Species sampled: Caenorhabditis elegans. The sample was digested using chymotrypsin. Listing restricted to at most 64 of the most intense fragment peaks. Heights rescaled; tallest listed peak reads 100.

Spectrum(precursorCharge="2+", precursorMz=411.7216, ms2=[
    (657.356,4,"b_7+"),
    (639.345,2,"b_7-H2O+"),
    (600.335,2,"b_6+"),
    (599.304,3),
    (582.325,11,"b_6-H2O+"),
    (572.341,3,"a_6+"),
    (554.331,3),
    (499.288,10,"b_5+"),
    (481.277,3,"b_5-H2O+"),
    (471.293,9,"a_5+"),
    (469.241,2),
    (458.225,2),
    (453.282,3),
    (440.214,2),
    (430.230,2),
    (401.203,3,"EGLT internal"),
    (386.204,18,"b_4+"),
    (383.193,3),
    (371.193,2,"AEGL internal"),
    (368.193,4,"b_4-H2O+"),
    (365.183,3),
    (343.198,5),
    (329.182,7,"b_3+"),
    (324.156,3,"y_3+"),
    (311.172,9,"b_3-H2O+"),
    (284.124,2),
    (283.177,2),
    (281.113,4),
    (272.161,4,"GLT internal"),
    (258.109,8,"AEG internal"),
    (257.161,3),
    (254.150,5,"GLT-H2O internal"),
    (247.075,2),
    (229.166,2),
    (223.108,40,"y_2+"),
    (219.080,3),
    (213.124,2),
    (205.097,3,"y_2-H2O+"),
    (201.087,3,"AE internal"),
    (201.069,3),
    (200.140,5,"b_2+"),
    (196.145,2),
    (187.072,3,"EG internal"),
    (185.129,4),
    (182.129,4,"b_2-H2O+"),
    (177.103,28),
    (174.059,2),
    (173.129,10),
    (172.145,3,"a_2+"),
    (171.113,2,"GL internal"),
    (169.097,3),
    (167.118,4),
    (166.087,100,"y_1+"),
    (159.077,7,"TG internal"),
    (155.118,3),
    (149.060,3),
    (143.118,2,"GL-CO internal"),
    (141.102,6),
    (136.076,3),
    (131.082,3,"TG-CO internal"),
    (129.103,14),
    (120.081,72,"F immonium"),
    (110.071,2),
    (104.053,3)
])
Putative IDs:
* KAEGLTGF (prob. 99%)
Formula: C37H59N9O12 | Mass error: +0.4 ppm | Intensity explained: 72% | Cleavages seen: 6 of 7 | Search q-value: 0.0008 | Precursor neutral mass: 821.429 Da